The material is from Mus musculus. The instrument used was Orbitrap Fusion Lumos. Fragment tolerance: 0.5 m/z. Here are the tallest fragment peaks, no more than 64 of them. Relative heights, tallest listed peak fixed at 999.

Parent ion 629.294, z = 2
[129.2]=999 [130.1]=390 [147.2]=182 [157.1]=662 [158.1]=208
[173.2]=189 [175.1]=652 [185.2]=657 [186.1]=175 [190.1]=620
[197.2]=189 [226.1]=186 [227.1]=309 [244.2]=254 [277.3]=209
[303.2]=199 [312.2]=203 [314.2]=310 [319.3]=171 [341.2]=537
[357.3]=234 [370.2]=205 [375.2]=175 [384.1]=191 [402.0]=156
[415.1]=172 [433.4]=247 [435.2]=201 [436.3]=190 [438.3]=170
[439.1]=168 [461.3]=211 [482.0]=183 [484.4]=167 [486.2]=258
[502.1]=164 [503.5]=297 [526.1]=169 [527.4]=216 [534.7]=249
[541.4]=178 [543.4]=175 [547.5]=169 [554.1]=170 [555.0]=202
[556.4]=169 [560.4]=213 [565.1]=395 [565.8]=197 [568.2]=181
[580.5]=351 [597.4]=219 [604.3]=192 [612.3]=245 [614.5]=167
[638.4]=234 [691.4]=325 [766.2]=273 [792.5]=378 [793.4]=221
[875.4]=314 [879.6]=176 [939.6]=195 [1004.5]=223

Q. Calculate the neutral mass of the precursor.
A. 1256.573 Da, i.e. (m/z − 1.00728) × 2.

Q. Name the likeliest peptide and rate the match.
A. {"[Acetyl]-M[Oxidation]EM[Oxidation]TSTSLKR": "secure, 99%"}

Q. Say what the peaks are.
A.
| m/z | ion |
|---|---|
| 175.1 | y1 +R |
| 303.2 | y2 +K |
| 503.5 | y4 +SL |
| 604.3 | y5 +T |
| 691.4 | y6 +S |
| 792.5 | y7 +T |
| 939.6 | y8 +M[Oxidation] |
| 190.1 | b1 +[Acetyl]-M[Oxidation] |
| 319.3 | b2 +E |
| 157.1 | y1-H2O |
| 438.3 | a3 |
| 793.4 | y7 13C |